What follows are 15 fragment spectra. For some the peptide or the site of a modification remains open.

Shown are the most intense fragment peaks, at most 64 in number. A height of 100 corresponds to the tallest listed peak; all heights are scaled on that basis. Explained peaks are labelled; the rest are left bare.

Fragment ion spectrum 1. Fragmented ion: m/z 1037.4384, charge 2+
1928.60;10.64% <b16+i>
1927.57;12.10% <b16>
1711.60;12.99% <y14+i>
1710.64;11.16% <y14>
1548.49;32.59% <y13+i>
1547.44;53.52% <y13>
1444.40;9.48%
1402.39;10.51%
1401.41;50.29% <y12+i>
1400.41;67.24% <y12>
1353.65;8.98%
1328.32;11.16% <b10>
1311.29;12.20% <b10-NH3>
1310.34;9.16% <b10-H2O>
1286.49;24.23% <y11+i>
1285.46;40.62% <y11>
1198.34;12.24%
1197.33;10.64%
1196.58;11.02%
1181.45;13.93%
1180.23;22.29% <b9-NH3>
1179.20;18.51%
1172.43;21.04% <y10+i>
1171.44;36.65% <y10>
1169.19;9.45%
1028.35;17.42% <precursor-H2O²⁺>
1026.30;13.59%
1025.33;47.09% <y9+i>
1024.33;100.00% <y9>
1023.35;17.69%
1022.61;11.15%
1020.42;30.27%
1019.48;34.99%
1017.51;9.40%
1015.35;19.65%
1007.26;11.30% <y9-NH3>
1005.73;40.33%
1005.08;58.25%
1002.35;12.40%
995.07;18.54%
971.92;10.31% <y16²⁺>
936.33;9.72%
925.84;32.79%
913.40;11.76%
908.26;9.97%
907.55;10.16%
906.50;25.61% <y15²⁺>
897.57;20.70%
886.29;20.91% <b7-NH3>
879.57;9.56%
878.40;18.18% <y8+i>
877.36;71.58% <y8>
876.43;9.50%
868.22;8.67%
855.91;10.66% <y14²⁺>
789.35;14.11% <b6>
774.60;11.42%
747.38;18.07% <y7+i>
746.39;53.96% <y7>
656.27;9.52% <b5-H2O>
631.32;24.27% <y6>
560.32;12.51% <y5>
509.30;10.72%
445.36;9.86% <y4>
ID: MMTYFDNFFMDAN[+0.9840]NAIK
Estimated confidence: 0.75
Competing matches: MMTYFDNFFMDANN[+0.9840]AIK, 0.20
The site of the modification is ambiguous.

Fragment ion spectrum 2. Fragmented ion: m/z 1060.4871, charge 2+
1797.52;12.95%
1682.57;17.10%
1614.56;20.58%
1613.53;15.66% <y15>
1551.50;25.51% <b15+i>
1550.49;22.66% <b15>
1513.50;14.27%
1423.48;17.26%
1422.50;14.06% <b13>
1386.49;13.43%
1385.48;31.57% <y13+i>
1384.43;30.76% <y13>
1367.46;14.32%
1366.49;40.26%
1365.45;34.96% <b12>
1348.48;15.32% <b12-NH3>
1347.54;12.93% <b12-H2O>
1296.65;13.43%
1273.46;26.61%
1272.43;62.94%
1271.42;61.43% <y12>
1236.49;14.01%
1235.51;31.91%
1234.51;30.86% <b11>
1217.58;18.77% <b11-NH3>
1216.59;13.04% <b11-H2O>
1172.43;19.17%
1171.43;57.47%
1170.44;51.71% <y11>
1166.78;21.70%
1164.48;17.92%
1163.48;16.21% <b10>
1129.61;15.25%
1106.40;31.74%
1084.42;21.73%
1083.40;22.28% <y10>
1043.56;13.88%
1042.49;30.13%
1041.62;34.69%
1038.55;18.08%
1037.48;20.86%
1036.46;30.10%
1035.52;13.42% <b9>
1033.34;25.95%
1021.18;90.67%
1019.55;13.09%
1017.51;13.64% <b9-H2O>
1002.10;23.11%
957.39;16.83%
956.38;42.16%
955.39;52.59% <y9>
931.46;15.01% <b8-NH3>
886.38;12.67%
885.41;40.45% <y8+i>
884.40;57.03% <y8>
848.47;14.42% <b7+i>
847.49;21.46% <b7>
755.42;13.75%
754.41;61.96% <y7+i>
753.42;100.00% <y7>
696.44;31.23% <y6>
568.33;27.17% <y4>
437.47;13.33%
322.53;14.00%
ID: FEEVTQLTSQAMGGAMDFR isolated at M+2
Estimated confidence: 0.90

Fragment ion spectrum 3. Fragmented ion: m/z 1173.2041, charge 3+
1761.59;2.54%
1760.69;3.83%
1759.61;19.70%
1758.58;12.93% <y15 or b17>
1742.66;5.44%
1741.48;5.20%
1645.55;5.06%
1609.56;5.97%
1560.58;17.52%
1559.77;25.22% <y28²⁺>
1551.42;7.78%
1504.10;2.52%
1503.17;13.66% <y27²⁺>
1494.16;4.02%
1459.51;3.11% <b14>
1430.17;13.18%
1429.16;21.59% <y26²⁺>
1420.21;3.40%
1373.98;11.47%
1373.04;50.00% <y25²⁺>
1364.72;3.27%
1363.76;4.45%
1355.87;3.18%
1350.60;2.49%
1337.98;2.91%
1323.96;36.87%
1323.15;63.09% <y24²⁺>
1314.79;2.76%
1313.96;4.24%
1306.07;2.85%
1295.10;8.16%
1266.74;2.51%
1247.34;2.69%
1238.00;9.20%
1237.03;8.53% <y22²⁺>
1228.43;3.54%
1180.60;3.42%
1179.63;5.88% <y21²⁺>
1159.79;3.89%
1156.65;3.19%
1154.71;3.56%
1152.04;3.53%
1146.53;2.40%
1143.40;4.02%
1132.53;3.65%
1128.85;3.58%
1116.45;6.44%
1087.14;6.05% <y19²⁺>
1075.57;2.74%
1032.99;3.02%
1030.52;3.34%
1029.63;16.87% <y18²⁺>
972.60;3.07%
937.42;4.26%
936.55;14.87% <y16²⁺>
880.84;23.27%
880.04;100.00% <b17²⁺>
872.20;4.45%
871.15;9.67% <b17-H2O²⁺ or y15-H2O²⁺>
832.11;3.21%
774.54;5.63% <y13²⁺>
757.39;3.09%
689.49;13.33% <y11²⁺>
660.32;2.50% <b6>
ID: ANNVNFIVGDDGQDGEIPNGINTISEEDERER isolated at M+1
Estimated confidence: 0.35
Competing matches: ANNVNFIVGDDGQDGEIPN[+0.9840]GINTISEEDERER, 0.20; AN[+0.9840]NVNFIVGDDGQDGEIPNGINTISEEDERER, 0.10; ANNVNFIVGDDGQ[+0.9840]DGEIPNGINTISEEDERER, 0.05

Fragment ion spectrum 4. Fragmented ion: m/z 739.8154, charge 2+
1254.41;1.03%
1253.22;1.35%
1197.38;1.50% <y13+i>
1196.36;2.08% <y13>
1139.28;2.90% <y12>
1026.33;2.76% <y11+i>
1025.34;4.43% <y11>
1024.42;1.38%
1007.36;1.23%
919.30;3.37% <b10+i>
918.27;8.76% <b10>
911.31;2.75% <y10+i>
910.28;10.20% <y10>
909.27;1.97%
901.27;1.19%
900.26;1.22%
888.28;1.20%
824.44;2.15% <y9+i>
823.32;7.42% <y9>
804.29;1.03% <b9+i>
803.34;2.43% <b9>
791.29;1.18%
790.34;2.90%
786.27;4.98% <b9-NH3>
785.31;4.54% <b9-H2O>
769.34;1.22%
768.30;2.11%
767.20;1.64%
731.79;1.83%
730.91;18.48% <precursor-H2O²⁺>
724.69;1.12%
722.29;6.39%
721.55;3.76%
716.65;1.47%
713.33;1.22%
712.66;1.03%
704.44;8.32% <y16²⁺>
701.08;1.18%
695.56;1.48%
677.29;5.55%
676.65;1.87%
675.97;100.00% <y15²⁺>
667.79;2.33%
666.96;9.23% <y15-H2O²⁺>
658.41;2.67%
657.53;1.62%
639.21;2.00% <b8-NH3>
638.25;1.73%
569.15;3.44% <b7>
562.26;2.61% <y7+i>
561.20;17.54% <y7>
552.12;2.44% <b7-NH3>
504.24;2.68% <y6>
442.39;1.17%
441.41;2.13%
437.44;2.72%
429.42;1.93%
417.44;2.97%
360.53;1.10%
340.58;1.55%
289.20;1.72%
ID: AGPGGNDSFN[+0.9840]GSGAGGR
Estimated confidence: 0.98

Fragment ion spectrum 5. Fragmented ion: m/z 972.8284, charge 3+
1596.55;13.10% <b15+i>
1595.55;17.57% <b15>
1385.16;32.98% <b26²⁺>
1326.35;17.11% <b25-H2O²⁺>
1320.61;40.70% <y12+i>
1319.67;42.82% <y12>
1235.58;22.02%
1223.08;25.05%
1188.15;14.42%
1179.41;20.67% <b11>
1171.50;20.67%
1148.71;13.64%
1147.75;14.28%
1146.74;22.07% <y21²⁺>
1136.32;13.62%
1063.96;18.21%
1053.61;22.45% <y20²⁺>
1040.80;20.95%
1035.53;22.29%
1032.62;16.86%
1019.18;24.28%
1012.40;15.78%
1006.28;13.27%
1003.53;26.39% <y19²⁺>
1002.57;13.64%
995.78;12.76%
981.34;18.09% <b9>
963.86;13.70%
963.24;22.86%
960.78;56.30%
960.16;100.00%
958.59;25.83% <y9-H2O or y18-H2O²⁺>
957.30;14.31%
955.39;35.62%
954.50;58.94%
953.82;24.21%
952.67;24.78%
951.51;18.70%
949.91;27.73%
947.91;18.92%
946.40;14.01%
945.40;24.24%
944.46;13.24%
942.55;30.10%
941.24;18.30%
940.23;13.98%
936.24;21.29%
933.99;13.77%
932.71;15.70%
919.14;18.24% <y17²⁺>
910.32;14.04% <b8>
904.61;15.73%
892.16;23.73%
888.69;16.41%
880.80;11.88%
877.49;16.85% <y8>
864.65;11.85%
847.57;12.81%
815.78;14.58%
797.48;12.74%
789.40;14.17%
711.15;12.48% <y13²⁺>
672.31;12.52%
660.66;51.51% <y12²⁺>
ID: TGVSMFWTAPTDVTTPM[+15.9949]VVNFVATVVK isolated at M+2
Estimated confidence: 0.75
Competing matches: TGVSMFWTAPTDVTTPM[+15.9949]VVN[+0.9840]FVATVVK isolated at M+1, 0.10
Either deamidation, or the instrument picked a heavier isotope.

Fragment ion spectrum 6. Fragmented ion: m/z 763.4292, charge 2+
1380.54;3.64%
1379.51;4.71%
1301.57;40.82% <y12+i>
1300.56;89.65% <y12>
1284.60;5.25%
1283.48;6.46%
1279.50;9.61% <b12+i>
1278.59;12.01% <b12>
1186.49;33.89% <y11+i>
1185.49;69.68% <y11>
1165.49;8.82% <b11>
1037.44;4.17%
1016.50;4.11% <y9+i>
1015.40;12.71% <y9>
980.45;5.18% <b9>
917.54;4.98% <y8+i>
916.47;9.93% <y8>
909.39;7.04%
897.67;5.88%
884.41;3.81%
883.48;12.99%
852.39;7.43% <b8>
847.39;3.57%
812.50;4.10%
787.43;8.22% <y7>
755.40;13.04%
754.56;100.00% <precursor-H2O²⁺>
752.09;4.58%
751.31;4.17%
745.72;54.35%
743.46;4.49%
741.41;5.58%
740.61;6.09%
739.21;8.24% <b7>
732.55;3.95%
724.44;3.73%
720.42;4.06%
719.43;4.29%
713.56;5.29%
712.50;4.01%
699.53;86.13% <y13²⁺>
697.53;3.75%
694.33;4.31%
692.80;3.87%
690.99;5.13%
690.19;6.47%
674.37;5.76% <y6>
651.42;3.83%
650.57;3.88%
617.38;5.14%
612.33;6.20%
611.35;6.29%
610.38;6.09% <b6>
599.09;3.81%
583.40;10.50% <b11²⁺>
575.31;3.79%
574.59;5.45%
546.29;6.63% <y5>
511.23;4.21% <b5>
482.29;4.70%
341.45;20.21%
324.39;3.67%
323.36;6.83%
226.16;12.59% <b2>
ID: KPN[+0.9840]GIVEIQNAITK
Estimated confidence: 0.98

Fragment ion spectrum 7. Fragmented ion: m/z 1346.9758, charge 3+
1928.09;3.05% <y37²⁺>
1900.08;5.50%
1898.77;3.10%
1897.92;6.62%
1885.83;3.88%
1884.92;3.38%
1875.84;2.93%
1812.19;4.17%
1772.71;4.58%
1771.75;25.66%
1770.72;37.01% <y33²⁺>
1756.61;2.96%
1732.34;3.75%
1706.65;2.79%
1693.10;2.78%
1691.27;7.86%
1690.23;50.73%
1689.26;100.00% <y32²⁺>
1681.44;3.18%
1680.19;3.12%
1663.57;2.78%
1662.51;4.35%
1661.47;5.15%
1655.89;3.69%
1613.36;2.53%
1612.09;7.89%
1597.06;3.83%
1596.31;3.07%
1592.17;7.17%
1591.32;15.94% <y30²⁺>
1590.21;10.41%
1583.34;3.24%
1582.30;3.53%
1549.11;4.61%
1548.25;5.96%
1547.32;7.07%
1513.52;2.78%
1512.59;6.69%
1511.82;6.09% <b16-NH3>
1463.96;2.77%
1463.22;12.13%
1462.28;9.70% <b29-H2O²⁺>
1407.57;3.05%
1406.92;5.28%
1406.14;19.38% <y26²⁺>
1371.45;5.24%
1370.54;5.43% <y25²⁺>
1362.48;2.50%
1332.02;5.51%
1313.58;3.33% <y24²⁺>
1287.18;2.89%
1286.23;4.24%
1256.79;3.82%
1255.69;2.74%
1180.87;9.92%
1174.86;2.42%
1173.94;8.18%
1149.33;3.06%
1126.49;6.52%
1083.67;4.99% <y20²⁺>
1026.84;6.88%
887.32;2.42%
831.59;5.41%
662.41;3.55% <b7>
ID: ALSGGIYPVSAVLANDDVMLC[+45.9877]IQPGEHGSTYGGN[+0.9840]PLAC[+45.9877]R
Estimated confidence: 0.70
Competing matches: ALSGGIYPVSAVLANDDVMLC[+45.9877]IQ[+0.9840]PGEHGSTYGGNPLAC[+45.9877]R, 0.10

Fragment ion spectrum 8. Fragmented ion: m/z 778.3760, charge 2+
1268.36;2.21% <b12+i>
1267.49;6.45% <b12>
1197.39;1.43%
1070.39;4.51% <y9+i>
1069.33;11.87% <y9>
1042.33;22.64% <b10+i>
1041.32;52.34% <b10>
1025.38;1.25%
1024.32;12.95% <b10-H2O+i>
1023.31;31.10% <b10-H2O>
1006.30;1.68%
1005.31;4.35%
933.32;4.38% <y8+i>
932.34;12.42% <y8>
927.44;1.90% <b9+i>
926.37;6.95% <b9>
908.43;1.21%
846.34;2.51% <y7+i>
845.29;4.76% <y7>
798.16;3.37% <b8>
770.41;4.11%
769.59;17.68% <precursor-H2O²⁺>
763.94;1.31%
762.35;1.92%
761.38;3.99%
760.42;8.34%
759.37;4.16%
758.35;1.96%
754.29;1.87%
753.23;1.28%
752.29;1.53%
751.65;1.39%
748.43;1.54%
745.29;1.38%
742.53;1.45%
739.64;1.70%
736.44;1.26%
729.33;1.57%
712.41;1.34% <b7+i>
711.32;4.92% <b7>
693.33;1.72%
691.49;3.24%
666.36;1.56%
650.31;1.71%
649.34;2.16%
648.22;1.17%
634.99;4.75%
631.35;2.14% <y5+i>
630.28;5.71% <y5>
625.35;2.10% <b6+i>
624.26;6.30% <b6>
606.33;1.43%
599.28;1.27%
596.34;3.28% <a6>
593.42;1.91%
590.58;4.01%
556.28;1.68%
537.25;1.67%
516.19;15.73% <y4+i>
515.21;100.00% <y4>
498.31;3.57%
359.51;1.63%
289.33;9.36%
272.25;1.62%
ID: SSLAQHSSKDPENR
Estimated confidence: 0.99

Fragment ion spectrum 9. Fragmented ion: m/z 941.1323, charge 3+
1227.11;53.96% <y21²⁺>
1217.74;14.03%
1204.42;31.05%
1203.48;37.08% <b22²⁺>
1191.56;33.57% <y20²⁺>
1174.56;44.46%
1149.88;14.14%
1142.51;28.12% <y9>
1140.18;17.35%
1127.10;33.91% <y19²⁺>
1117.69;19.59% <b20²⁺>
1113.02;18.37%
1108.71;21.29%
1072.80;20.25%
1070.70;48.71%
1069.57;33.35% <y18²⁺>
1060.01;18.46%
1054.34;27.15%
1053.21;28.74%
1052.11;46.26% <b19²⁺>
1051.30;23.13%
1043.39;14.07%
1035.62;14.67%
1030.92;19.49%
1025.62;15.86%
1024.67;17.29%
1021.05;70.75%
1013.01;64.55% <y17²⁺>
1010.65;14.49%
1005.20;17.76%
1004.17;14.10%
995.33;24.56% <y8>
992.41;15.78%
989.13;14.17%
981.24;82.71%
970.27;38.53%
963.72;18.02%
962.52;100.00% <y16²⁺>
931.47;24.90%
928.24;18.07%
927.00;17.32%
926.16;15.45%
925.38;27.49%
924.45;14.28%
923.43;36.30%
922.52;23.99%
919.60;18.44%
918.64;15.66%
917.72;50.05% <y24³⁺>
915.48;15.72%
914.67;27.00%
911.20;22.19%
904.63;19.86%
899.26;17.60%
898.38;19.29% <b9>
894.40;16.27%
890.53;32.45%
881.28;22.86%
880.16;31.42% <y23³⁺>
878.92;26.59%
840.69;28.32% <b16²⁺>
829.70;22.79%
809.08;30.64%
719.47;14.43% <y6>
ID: ALAIAEDLTPNGEREVFFEMN[+0.9840]GQLR
Estimated confidence: 0.60
Competing matches: ALAIAEDLTPNGEREVFFEMNGQ[+0.9840]LR, 0.25
The site of the modification is ambiguous.

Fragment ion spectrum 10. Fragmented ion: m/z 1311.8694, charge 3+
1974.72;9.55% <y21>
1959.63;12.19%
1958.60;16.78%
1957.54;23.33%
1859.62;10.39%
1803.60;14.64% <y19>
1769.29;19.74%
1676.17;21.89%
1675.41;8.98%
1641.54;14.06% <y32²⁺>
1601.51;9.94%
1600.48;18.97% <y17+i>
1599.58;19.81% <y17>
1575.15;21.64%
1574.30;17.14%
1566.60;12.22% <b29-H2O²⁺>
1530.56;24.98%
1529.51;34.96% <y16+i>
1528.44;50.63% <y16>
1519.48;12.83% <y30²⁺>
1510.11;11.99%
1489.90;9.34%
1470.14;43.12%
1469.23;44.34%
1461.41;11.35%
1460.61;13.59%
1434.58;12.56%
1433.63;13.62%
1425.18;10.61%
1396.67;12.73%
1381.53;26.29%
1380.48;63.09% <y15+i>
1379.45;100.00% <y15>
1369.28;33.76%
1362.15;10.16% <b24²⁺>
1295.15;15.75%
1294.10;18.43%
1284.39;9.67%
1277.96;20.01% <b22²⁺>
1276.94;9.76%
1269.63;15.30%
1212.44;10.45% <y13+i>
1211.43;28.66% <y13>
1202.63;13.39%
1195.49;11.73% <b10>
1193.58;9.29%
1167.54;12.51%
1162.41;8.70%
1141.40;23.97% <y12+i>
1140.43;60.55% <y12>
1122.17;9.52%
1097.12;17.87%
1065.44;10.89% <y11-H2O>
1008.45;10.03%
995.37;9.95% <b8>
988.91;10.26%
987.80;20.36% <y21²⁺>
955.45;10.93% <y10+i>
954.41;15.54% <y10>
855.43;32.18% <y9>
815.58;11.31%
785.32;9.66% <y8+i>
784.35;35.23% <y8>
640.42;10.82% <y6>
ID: VC[+45.9877]M[+15.9949]WADQVAEC[+47.9847]KQEEVGNGFAC[+45.9877]PAAGEVAGSSGSFSR
Estimated confidence: 0.85

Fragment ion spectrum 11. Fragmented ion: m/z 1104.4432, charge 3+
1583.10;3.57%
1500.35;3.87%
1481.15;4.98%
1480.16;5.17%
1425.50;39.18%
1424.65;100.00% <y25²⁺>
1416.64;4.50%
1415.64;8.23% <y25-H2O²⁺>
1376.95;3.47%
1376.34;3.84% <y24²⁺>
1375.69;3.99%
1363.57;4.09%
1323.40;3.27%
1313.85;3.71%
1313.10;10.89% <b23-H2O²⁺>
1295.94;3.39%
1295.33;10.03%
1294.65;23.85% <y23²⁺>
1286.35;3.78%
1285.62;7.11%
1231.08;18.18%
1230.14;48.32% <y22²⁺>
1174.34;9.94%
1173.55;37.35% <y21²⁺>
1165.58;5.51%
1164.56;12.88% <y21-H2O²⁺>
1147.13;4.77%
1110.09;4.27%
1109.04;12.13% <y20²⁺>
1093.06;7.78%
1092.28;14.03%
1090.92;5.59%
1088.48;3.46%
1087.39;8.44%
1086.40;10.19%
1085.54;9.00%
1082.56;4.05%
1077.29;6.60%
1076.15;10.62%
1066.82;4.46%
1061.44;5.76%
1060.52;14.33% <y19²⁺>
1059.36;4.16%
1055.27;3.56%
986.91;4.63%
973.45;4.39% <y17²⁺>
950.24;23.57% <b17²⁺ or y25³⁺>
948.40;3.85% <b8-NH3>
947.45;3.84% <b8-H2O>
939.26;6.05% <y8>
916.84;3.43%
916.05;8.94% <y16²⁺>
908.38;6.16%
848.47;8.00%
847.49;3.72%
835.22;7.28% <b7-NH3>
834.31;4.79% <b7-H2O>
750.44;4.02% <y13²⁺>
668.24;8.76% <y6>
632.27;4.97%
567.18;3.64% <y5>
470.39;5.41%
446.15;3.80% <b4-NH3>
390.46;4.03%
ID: QGC[+45.9877]QPYELEPSSDFALSNDEDRDTPSC[+45.9877]SK isolated at M+1
Estimated confidence: 0.80
Competing matches: Q[+0.9840]GC[+45.9877]QPYELEPSSDFALSNDEDRDTPSC[+45.9877]SK, 0.05

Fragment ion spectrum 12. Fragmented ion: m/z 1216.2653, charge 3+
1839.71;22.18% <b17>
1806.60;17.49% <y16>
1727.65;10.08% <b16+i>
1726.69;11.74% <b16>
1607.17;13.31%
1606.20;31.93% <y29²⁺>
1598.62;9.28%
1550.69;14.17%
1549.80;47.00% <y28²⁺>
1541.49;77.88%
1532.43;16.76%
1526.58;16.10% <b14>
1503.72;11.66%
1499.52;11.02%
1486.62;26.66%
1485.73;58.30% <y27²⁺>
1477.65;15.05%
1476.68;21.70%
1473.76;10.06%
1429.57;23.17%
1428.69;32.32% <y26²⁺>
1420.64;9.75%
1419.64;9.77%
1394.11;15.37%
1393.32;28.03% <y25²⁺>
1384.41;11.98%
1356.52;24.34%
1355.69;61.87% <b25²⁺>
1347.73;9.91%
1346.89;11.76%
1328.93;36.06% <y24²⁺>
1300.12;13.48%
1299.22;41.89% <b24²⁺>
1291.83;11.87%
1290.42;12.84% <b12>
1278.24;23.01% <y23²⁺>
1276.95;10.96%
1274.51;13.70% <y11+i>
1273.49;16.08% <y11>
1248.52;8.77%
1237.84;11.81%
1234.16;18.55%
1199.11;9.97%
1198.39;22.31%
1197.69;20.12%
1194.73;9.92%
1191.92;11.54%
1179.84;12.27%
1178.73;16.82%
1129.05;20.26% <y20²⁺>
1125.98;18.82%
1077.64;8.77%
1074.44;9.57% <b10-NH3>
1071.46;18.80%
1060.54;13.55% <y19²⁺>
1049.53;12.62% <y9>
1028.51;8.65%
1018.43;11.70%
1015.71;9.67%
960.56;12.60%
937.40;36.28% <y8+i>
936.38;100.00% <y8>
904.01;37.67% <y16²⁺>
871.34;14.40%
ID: LSAYIQNAETAQVHAELPSGYESHIPSSQLNYK isolated at M+1
Estimated confidence: 0.90

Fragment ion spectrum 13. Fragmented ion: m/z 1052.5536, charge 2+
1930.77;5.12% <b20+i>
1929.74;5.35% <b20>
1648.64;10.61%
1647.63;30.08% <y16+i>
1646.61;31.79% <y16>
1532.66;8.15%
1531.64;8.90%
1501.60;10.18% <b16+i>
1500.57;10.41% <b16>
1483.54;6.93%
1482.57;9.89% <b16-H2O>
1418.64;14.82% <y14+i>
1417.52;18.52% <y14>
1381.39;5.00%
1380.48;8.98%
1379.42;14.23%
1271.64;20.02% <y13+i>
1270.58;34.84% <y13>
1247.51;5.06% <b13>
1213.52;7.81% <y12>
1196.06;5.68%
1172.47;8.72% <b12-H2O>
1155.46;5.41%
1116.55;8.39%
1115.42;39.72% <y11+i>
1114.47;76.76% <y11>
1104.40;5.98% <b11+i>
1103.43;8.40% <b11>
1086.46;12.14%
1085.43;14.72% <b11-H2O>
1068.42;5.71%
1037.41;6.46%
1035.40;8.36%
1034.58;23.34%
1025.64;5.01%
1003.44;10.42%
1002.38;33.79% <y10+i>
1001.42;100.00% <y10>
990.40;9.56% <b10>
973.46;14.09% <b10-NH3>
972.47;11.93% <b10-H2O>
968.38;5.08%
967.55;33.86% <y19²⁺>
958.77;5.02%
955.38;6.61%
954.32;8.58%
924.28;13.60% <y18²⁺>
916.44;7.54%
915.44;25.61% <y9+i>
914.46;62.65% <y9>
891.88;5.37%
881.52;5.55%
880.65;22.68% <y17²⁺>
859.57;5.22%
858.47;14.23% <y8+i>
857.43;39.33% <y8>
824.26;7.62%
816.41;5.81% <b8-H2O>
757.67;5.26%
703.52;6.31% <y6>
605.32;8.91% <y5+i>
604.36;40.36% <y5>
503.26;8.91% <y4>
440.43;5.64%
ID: AVSSINN[+0.9840]FGVISGPGVTTQVR
Estimated confidence: 0.65
Competing matches: AVSSIN[+0.9840]NFGVISGPGVTTQVR, 0.30
The site of the modification is ambiguous.

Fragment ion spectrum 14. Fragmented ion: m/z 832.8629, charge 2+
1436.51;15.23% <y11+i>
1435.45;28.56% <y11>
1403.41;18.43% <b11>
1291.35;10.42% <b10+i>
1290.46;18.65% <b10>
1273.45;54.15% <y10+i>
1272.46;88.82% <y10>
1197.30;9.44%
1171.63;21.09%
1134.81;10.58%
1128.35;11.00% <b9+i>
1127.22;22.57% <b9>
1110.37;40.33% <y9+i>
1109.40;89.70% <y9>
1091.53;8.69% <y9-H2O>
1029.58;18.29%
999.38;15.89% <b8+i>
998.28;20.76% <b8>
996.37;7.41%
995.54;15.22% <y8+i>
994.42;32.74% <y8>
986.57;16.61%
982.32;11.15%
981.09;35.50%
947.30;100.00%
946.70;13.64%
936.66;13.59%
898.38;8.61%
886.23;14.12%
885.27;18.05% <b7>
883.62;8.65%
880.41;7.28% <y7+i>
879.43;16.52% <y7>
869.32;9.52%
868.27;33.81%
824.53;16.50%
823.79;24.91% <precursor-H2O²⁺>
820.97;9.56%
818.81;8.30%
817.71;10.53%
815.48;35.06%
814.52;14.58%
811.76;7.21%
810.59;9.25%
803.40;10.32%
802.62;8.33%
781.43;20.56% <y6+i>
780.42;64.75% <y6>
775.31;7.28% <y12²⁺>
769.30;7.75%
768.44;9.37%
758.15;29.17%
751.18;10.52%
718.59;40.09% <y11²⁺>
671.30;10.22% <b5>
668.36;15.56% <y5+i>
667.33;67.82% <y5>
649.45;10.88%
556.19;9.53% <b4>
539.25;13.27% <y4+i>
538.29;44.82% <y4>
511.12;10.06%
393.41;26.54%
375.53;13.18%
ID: N[+0.9840]NYYDDVIEYLDK
Estimated confidence: 0.65
Competing matches: NN[+0.9840]YYDDVIEYLDK, 0.35
The site of the modification is ambiguous.

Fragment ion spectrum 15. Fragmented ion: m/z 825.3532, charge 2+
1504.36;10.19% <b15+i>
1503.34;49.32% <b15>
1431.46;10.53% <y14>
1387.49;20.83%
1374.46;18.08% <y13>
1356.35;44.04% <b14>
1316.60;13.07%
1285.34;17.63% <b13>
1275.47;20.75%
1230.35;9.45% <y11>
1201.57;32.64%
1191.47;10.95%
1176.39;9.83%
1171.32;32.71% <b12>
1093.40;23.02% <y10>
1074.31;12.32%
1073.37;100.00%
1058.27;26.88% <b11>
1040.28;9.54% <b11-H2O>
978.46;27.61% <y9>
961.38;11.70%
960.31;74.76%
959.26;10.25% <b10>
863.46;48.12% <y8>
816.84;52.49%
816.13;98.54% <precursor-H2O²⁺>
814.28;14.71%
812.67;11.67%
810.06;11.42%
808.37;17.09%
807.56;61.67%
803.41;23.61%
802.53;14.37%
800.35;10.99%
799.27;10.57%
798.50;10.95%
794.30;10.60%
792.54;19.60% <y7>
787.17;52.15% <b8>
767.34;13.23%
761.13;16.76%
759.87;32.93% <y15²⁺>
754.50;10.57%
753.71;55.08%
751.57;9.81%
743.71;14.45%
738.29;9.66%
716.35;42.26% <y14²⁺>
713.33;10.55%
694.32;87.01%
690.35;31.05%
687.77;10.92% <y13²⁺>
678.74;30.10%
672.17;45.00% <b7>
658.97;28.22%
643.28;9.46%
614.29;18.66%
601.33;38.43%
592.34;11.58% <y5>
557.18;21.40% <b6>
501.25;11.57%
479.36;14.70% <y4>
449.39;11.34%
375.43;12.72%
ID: MSGGSDDDATVINAFK and a sodium ion in place of a proton (+21.982 Da), position not fixed by the fragments
Estimated confidence: 0.90

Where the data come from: This sample is of Bemisia tabaci origin. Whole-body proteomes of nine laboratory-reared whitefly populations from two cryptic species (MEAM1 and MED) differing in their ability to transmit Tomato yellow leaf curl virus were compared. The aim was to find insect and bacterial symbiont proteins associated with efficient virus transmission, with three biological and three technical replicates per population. Experimental condition: material: whole adult insects; medium: cotton seedlings. The proteins were cleaved with trypsin. Recorded on LTQ Orbitrap Velos. MS2 resolution: low (0.5 m/z tolerance).